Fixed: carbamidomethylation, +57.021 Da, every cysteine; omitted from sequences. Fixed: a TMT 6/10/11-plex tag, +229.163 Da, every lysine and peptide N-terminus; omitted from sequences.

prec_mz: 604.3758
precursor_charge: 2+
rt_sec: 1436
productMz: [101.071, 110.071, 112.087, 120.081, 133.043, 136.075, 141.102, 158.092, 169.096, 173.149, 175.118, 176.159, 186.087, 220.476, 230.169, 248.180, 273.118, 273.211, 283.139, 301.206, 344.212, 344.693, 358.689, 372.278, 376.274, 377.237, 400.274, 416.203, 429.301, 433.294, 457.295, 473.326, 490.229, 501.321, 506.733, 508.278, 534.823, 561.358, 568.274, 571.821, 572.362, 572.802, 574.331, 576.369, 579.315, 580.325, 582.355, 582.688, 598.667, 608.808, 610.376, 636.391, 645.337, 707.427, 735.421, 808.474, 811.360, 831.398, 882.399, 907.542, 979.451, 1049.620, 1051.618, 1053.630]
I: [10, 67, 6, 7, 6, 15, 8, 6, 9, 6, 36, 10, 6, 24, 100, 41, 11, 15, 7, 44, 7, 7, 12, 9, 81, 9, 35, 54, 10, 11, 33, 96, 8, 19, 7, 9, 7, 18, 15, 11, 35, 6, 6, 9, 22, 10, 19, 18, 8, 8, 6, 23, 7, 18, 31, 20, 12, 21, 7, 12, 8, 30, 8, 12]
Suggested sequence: AVTAYPK (almost certain)
Precursor mass error: -0.6 ppm
Bond coverage: 6 of 6
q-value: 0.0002
Source protein: GTP 3',8-cyclase (moaA, A0ABX6NGY5)
Organism: Oceanidesulfovibrio marinus
Precursor neutral mass: 1206.737 Da
Order taken from the database: none
Fragment matches:
mz,ion
136.075,immonium Y
230.169,cleaved tag
273.211,a1
301.206,b1
372.278,a2
376.274,y1
400.274,b2
473.326,y2
501.321,b3
572.362,b4
636.391,y3
707.427,y4
735.421,b5
808.474,y5
907.542,y6

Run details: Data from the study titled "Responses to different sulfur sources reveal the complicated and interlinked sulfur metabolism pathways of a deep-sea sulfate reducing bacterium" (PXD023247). The biological source of the sample is Oceanidesulfovibrio marinus. A sulfate-reducing bacterium isolated from deep-sea cold seep sediment was grown in sulfate-reducing medium with different added sulfur sources (sulfate, thiosulfate, sulfite, sulfide) or incubated in situ at a cold seep versus the laboratory, and its proteome was compared by TMT-labelled quantitative proteomics. The runs are high-pH reverse-phase fractions of a pooled TMT-labelled peptide mixture. enzyme=trypsin. Instrument: Q Exactive Plus; fragmentation: HCD.